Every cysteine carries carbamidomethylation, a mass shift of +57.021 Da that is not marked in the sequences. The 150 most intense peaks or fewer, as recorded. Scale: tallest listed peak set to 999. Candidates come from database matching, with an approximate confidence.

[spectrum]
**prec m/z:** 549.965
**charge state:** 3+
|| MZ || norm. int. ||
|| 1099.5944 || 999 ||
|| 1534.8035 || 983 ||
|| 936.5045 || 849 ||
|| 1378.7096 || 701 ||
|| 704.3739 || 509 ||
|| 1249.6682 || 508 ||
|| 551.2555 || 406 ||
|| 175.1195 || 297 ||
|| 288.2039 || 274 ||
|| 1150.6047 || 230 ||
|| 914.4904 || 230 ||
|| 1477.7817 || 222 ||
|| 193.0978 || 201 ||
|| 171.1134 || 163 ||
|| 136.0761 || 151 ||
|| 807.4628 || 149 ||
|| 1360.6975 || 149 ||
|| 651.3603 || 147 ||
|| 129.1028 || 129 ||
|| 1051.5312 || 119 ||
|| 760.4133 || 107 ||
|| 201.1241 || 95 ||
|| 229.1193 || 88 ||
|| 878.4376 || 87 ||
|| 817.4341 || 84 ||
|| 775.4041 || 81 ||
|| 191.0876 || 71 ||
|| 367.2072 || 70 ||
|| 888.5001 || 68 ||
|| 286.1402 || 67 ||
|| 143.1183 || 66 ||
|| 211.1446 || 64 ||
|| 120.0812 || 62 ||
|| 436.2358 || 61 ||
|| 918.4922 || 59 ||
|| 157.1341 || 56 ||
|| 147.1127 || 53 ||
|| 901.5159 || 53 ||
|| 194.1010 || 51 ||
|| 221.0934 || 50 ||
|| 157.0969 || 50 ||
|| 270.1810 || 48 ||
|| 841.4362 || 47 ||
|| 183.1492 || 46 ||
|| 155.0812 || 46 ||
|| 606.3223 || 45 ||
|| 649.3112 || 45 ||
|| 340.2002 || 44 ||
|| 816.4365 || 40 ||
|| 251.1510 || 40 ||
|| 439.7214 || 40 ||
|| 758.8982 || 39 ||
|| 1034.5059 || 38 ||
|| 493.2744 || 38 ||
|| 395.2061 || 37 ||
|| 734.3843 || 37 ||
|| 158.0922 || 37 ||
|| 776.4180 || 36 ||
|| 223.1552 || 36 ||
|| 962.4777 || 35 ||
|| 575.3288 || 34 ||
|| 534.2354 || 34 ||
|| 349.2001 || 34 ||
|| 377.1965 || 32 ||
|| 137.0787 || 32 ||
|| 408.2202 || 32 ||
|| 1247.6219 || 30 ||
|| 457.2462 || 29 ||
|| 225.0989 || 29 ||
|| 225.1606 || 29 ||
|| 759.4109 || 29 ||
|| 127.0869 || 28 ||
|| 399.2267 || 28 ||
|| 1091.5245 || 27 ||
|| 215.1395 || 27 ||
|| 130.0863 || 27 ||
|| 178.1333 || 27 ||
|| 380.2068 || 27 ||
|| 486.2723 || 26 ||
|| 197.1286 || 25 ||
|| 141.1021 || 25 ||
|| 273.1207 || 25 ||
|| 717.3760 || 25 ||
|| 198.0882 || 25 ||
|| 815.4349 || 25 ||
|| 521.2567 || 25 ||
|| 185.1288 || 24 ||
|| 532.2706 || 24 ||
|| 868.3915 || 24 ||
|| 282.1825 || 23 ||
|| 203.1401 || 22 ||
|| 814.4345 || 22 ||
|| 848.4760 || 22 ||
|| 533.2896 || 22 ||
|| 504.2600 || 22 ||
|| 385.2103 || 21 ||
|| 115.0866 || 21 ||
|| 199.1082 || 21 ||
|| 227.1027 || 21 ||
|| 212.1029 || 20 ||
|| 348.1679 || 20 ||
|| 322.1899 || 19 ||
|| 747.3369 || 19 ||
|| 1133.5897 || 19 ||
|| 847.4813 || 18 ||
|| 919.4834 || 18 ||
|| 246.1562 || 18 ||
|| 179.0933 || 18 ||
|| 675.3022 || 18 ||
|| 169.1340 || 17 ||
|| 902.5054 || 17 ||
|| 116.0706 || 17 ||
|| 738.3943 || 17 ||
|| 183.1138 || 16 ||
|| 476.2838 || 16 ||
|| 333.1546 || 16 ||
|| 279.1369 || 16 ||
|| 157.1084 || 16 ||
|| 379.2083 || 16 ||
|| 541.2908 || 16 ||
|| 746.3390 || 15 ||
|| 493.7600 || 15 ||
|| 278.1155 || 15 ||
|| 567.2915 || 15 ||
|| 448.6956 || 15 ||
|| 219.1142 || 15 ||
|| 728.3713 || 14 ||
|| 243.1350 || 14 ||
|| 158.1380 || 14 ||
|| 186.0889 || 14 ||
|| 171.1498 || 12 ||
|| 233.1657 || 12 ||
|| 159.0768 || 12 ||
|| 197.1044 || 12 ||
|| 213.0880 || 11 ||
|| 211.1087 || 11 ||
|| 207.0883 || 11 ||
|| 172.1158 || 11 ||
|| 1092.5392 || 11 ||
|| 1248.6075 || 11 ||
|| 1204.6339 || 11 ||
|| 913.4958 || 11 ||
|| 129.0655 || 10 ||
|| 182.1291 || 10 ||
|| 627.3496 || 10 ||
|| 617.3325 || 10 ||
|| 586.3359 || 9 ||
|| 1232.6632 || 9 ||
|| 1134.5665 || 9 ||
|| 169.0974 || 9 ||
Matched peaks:
y1 +R 175.1195
y2 +L 288.2039
y5 +PHE 651.3603
y6 +R 807.4628
y7 +E 936.5045
y8 +D 1051.5312
y9 +V 1150.6047
y10 +V 1249.6682
y11 +E 1378.7096
y12 +V 1477.7817
y13 +G 1534.8035
b2 +LG 171.1134
b3 +V 270.1810
b4 +E 399.2267
b8 841.4362
b12 1360.6975
y1-H2O 157.1084
y1-NH3 158.0922
y7-H2O 918.4922
y7-NH3 919.4834
y8-NH3 1034.5059
y9-NH3^2 567.2915
y13-H2O^2 758.8982
a2 143.1183
internal GV-CO 129.1028
internal GV 157.0969
internal VE-CO 201.1241
internal VE-H2O 211.1087
internal EL-CO 215.1395
internal VE 229.1193
internal EL 243.1350
internal GVE 286.1402
internal GVEV 385.2103
b2+i 172.1158
Candidate: LGVEVVDERPHELR
Match confidence: high, 99%
Competing matches: none found
Formula: C71H118N22O23 | Explained intensity: 50% | Neutral mass: 1646.873 Da | Order not shown by the fragments: P10-E12

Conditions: The origin of the sample is Streptomyces rimosus subsp. rimosus. The sample: material: cells. Digest: trypsin. Acquired on Q Exactive HF. Fragment m/z values are singly charged equivalents where a charge could be assigned, and as recorded otherwise.